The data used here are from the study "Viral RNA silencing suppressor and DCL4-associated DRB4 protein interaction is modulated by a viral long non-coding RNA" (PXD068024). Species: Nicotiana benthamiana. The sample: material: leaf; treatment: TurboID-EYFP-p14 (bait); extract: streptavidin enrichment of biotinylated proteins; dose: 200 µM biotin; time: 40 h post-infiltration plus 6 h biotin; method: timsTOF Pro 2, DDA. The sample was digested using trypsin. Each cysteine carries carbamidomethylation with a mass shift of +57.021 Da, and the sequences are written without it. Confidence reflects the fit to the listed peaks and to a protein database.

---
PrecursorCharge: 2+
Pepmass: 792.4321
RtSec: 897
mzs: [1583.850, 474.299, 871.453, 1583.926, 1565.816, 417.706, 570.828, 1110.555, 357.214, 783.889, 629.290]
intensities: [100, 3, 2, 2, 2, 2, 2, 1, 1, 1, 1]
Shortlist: {"NISEIRPGQDVTVR": "tentative, 60%"}
Interpreted peaks: y4 = 474.299, y10^2 = 570.828, y8 = 871.453, b10 = 1110.555, prec = 1583.850